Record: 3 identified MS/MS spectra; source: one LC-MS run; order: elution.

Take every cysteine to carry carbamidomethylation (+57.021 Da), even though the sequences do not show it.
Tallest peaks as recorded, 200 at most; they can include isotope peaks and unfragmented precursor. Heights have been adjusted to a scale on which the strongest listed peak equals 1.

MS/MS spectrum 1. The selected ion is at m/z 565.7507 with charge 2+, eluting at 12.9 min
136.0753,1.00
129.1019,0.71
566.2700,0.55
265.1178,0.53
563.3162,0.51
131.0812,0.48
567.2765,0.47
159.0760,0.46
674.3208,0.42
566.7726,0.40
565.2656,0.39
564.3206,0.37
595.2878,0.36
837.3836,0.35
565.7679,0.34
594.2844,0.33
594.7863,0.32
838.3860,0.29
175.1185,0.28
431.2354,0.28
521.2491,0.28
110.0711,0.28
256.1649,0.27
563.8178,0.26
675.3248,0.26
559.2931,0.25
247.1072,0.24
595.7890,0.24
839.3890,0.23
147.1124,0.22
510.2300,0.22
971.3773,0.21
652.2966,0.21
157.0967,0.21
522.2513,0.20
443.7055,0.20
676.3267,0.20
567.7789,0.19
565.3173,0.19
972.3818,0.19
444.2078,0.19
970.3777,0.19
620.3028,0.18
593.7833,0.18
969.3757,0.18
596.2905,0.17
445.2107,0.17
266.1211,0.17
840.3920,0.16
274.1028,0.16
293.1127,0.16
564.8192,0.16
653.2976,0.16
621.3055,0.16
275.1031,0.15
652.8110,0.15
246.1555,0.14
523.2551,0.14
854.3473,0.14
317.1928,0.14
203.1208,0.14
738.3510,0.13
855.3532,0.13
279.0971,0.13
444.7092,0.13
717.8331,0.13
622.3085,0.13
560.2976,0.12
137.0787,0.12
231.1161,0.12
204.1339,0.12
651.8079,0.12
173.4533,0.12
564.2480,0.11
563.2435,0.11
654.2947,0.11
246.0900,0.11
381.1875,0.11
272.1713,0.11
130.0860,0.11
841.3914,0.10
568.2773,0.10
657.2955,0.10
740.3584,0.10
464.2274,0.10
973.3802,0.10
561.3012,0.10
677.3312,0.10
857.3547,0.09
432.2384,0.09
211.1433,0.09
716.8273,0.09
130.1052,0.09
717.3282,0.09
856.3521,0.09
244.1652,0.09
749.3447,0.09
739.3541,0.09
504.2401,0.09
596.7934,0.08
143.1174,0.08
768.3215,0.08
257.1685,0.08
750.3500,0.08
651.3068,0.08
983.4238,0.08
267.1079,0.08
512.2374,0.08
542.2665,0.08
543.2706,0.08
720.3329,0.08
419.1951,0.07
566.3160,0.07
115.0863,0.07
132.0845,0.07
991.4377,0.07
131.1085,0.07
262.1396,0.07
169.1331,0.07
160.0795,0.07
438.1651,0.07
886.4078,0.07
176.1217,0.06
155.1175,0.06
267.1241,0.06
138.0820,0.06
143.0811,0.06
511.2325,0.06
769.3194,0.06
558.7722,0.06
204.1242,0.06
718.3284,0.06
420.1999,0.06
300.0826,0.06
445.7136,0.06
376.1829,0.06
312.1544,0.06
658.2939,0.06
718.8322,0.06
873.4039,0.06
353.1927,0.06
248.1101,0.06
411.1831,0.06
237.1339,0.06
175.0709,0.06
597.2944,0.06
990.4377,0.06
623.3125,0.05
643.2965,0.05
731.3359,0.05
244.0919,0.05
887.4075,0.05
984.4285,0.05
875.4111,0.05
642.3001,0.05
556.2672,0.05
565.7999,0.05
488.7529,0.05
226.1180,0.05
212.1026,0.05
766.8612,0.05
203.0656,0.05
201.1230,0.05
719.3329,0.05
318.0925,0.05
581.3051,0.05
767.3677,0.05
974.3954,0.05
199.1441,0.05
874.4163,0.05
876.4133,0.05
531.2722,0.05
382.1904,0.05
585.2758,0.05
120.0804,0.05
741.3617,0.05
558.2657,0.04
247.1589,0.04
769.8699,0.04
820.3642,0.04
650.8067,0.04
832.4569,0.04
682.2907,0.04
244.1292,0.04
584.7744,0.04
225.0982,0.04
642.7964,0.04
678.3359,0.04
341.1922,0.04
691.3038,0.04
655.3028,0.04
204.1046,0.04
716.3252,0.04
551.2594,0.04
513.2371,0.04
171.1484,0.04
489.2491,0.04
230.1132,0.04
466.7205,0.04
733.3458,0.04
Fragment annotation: 136.0753 imm. Y, 137.0787 imm. Y M+1, 175.1185 y1, 176.1217 y1 M+1, 246.1555 y2, 247.1589 y2 M+1, 265.1178 a2, 266.1211 a2 M+1, 267.1241 a2 M+2, 293.1127 b2, 317.1928 y3, 419.1951 y7^2, 431.2354 y4, 432.2384 y4 M+1, 438.1651 b3-H2O, 542.2665 y5-NH3, 543.2706 y5-NH3 M+1, 559.2931 y5, 560.2976 y5 M+1, 561.3012 y5 M+2, 657.2955 y6-NH3, 658.2939 y6-NH3 M+1, 674.3208 y6, 675.3248 y6 M+1, 676.3267 y6 M+2, 677.3312 y6 M+3, 820.3642 y7-NH3, 837.3836 y7, 838.3860 y7 M+1, 839.3890 y7 M+2, 840.3920 y7 M+3, 983.4238 y8-NH3, 984.4285 y8-NH3 M+1
Assignment: EYYDQNAAR with an M+1 precursor
Confidence: 0.99
PTMs: none | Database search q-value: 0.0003

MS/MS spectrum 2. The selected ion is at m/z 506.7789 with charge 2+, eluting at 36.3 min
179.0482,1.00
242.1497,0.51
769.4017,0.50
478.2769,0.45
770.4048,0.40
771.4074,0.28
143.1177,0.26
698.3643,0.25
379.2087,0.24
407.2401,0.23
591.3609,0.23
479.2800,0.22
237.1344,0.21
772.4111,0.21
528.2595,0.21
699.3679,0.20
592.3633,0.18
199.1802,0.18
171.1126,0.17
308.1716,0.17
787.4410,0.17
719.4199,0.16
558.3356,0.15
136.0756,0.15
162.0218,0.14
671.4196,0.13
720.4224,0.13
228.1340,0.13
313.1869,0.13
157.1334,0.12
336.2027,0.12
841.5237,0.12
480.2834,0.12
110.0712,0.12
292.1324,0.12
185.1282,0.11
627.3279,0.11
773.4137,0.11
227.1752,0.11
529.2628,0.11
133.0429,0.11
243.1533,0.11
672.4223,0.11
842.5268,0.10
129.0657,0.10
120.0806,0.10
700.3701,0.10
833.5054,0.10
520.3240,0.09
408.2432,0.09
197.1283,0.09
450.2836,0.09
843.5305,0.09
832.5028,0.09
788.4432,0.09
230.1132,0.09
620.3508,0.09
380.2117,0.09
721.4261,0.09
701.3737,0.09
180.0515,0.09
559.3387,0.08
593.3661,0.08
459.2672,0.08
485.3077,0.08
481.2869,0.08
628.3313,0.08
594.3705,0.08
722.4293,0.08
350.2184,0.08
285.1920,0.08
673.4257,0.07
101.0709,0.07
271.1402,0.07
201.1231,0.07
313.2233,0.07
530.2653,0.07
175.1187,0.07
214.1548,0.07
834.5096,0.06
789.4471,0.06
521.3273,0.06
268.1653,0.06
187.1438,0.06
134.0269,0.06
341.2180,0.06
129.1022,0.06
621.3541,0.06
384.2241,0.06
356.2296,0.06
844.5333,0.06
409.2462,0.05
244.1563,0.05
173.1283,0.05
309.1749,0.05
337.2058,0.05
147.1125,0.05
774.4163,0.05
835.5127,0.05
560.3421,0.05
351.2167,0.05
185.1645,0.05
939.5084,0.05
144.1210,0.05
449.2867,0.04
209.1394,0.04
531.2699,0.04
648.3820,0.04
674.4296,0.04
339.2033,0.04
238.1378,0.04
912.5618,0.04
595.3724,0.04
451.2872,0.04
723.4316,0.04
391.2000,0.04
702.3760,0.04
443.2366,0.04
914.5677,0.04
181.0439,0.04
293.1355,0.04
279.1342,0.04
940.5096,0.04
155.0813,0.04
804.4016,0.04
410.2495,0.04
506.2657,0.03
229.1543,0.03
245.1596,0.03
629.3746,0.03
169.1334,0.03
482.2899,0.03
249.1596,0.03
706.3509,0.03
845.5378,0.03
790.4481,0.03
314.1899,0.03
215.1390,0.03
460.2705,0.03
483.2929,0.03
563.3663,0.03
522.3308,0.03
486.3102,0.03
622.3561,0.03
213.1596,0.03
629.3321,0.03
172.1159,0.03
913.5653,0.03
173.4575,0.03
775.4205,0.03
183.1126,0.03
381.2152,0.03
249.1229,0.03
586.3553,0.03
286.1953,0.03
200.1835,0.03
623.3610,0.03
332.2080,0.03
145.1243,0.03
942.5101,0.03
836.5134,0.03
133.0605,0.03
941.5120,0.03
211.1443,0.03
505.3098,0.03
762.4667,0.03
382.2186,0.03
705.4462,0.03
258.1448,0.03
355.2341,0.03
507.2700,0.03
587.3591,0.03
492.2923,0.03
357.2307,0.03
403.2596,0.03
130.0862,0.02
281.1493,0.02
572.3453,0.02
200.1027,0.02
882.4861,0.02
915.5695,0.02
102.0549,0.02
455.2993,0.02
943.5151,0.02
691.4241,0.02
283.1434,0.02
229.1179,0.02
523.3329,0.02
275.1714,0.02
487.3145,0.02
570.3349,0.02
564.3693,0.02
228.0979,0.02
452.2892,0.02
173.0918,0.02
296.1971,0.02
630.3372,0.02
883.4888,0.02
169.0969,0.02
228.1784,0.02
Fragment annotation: 101.0709 a2, 110.0712 imm. H, 129.0657 b2, 133.0429 imm. C(cam), 179.0482 y1, 180.0515 y1 M+1, 214.1548 a3, 242.1497 b3, 243.1533 b3 M+1, 285.1920 a4, 286.1953 a4 M+1, 292.1324 y2, 293.1355 y2 M+1, 308.1716 internal AVH, 309.1749 internal AVH M+1, 313.1869 b4, 314.1899 b4 M+1, 336.2027 internal VHV, 337.2058 internal VHV M+1, 350.2184 internal HVI, 355.2341 internal IAAV, 356.2296 a5, 357.2307 a5 M+1, 379.2087 internal AAVH, 380.2117 internal AAVH M+1, 381.2152 internal AAVH M+2, 384.2241 b5, 391.2000 y3, 407.2401 internal AVHV, 408.2432 internal AVHV M+1, 409.2462 internal AVHV M+2, 449.2867 internal VHVI, 528.2595 y4, 529.2628 y4 M+1, 530.2653 y4 M+2, 531.2699 y4 M+3, 620.3508 b7, 621.3541 b7 M+1, 622.3561 b7 M+2, 627.3279 y5, 628.3313 y5 M+1, 629.3321 y5 M+2, 630.3372 y5 M+3, 691.4241 a8, 698.3643 y6, 699.3679 y6 M+1, 700.3701 y6 M+2, 701.3737 y6 M+3, 719.4199 b8, 720.4224 b8 M+1, 721.4261 b8 M+2, 722.4293 b8 M+3, 769.4017 y7, 770.4048 y7 M+1, 771.4074 y7 M+2, 772.4111 y7 M+3, 832.5028 b9, 833.5054 b9 M+1, 834.5096 b9 M+2, 835.5127 b9 M+3, 882.4861 y8, 883.4888 y8 M+1, 939.5084 y9, 940.5096 y9 M+1, 941.5120 y9 M+2, 942.5101 y9 M+3
Assignment: AGIAAVHVIC with an M+2 precursor
Confidence: 0.99
PTMs: only the fixed ones | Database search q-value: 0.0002

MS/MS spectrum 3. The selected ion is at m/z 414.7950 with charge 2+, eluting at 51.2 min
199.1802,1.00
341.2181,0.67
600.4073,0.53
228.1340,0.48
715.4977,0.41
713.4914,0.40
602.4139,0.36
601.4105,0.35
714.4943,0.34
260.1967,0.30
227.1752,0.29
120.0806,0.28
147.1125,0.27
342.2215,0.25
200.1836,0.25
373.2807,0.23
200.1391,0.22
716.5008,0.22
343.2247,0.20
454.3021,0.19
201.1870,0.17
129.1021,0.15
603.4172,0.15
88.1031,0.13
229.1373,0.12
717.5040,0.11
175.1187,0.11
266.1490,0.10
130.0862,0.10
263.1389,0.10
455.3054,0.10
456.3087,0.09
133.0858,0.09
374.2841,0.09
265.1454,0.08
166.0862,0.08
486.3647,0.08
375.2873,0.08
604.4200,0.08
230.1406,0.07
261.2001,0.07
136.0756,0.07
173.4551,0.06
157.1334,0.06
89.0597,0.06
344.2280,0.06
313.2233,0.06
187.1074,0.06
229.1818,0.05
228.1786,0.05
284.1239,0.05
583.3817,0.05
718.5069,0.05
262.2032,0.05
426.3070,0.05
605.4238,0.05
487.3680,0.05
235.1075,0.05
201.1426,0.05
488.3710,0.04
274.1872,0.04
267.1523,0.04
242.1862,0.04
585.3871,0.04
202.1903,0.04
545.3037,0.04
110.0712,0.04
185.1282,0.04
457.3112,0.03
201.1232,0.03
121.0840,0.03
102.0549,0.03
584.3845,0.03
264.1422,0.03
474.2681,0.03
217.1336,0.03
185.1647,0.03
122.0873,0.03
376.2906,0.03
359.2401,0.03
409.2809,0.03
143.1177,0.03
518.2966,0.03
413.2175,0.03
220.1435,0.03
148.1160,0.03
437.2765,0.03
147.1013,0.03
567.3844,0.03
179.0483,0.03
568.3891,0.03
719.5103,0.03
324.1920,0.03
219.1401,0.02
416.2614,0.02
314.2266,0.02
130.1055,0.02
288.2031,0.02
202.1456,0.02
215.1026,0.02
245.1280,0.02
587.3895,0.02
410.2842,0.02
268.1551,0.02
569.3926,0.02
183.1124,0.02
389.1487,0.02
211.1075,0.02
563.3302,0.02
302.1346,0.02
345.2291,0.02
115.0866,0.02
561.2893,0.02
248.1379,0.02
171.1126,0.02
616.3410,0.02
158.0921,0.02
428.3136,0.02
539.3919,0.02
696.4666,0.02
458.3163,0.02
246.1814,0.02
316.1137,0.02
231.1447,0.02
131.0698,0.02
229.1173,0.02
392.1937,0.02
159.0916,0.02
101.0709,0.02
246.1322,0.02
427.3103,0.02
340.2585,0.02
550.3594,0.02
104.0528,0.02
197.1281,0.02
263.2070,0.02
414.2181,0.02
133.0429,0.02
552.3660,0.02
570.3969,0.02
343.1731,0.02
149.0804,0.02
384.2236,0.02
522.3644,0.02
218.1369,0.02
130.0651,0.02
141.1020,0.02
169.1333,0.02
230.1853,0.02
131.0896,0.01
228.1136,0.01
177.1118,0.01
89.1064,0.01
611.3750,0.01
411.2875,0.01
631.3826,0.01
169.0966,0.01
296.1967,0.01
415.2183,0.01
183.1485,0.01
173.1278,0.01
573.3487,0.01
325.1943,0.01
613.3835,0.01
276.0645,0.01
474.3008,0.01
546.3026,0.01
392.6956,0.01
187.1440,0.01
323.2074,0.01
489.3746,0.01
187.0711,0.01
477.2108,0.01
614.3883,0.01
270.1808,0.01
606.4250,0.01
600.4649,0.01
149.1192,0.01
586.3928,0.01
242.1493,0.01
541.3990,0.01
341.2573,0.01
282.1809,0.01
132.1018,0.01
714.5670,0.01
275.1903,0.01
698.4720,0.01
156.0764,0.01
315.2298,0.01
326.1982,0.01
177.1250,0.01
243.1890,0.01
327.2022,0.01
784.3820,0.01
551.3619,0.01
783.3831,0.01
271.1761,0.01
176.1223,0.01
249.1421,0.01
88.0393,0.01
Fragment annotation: 129.1021 y1-H2O, 130.0862 y1-NH3, 130.1055 y1-H2O M+1, 131.0896 y1-NH3 M+1, 147.1125 y1, 148.1160 y1 M+1, 199.1802 a2, 200.1391 internal LN-CO, 200.1836 a2 M+1, 201.1426 internal LN-CO M+1, 227.1752 b2, 228.1340 internal LN, 228.1786 b2 M+1, 229.1373 internal LN M+1, 242.1862 y2-H2O, 243.1890 y2-H2O M+1, 260.1967 y2, 261.2001 y2 M+1, 313.2233 a3, 314.2266 a3 M+1, 315.2298 a3 M+2, 323.2074 b3-H2O, 324.1920 b3-NH3, 340.2585 internal ILL, 341.2181 b3, 342.2215 b3 M+1, 373.2807 y3, 374.2841 y3 M+1, 426.3070 a4, 427.3103 a4 M+1, 437.2765 b4-NH3, 454.3021 b4, 455.3054 b4 M+1, 486.3647 y4, 487.3680 y4 M+1, 539.3919 a5, 550.3594 b5-NH3, 551.3619 b5-NH3 M+1, 552.3660 b5-NH3 M+2, 567.3844 b5, 568.3891 b5 M+1, 569.3926 b5 M+2, 570.3969 b5 M+3, 583.3817 y5-NH3, 584.3845 y5-NH3 M+1, 585.3871 y5-NH3 M+2, 586.3928 y5-NH3 M+3, 600.4073 y5, 601.4105 y5 M+1, 602.4139 y5 M+2, 603.4172 y5 M+3, 696.4666 y6-NH3, 713.4914 y6, 714.4943 y6 M+1, 715.4977 y6 M+2, 716.5008 y6 M+3
Assignment: ILNILLK with an M+2 precursor
Confidence: 0.99
PTMs: none | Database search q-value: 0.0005

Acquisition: Peptides were generated by digestion with trypsin. How were the spectra acquired? On Orbitrap Fusion, using HCD.